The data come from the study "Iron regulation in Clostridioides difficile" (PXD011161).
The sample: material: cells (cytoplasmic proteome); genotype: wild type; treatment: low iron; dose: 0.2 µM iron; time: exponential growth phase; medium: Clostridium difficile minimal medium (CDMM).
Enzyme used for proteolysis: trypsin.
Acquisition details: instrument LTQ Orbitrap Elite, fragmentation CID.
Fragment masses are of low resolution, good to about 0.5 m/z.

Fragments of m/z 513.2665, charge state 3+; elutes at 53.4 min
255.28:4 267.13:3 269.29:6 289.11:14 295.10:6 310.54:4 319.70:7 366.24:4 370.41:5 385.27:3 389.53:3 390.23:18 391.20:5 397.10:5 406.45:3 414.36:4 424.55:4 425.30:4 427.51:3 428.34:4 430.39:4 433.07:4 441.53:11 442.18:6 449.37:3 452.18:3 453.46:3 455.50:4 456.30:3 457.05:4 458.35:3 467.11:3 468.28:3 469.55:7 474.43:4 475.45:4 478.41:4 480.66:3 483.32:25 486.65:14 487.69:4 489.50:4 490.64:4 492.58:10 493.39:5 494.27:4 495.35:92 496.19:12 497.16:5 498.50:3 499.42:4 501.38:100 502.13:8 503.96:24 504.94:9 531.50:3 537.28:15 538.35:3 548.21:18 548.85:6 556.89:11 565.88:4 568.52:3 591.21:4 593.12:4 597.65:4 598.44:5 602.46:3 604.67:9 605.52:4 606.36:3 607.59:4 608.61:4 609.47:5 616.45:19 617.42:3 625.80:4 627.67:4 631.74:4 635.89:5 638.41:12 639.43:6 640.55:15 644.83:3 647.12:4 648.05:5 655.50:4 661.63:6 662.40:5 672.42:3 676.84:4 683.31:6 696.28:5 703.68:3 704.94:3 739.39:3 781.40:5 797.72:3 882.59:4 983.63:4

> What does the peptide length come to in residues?
Number of residues: 14.

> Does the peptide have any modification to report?
None to report.

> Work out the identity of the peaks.
501.38 (b9++); 616.45 (b11-H2O++); 390.23 (y4); 548.21 (y10++); 537.28 (y5); 640.55 (y12++); 289.11 (y3); 638.41 (y6); 604.67 (y11++); 639.43 (y6 isotope); 391.20 (y4 isotope); 538.35 (y5 isotope); 739.39 (y7)

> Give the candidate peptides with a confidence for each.
1) EEAIDKITTFTGGR 99%

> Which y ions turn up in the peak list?
y3, y4, y5, y6, y7, y10, y11 and y12.

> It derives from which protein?
ATP-dependent zinc metalloprotease FtsH (ftsH1, A0AAX3GV60), residues 474 to 487; number of other genes with the same peptide: 1.